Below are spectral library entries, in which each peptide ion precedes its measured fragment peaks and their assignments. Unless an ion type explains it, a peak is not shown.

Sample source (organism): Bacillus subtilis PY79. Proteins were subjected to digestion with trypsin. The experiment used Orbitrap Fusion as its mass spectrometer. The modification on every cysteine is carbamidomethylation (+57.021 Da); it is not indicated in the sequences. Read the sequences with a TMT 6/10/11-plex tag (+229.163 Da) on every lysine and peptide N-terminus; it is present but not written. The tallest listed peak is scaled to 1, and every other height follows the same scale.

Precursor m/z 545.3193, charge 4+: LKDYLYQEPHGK
[110.07,0.20] Imm-H
[136.08,0.31] Imm-Y
[230.17,0.43] cleaved tag
[376.28,0.27] y1
[433.30,1.00] y2
[570.36,0.96] y3
[649.40,0.09] y4-H2O
[667.41,0.52] y4
[778.44,0.11] y5-H2O
[815.54,0.55] b3
[978.60,0.49] b4
[1063.70,0.25] a5
[1091.69,0.13] b5
[1226.76,0.21] a6
[1254.75,0.61] b6
[1354.82,0.17] a7
[1382.81,0.44] b7
[1511.86,0.28] b8
Confidence in the match: 99%

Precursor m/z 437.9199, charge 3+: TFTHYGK
[110.07,1.00] Imm-H
[120.08,0.05] Imm-F
[136.08,0.27] Imm-Y
[230.17,0.43] cleaved tag
[303.22,0.07] a1
[331.22,0.33] b1
[376.28,0.18] y1
[433.30,0.73] y2
[450.29,0.17] a2
[460.28,0.06] b2-H2O
[478.29,0.57] b2
[551.34,0.29] a3
[561.32,0.30] b3-H2O
[578.35,0.05] y3-H2O
[579.34,0.65] b3
[596.36,0.57] y3
[688.40,0.17] a4
[716.40,0.07] b4
[733.42,0.04] y4
Confidence in the match: 99%